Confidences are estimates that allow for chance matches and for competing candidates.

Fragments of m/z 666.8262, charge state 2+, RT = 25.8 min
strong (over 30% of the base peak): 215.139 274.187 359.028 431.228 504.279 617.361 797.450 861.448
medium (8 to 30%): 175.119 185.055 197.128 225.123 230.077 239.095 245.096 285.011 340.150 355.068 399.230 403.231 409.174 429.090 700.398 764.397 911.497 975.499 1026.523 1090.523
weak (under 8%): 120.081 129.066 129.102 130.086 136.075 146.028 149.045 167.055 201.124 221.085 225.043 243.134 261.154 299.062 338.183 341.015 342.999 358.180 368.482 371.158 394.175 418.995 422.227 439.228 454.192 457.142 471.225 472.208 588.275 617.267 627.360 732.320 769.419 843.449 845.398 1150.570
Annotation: 175.12 y1+ +R | 274.19 y2+ +V | 403.23 y3+ +E | 504.28 y4+ +T | 617.36 y5+ +I | 764.40 y6+ +M[Oxidation] | 861.45 y7+ +P | 431.23 y7++ | 975.50 y8+ +N | 1090.52 y9+ +D | 243.13 b2+ +EI | 472.21 b4+ +DN | 700.40 y6-CH4SO+ | 797.45 y7-CH4SO+ | 843.45 y7-H2O+ | 399.23 y7-CH4SO++ | 422.23 y7-H2O++ | 911.50 y8-CH4SO+ | 1026.52 y9-CH4SO+ | 225.12 b2-H2O+ | 340.15 b3-H2O+ | 454.19 b4-H2O+ | 215.14 a2+ | 230.08 int. DN | 245.10 int. PM[Oxidation] | 358.18 int. PM[Oxidation]I | 588.28 int. PM[Oxidation]ITE
ID: EIDNPM[Oxidation]ITEVR (almost certain, 99%)
Modifications: oxidation on M6; Monoisotopic mass: 1331.6391 Da; Error: -1.0 ppm; Matched intensity: 66%; Bond coverage: 9 of 10; Stretches of unproven order: E1-I2

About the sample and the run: The peptides result from digestion with trypsin. For these measurements the instrument was Q Exactive HF and fragmentation was done by HCD.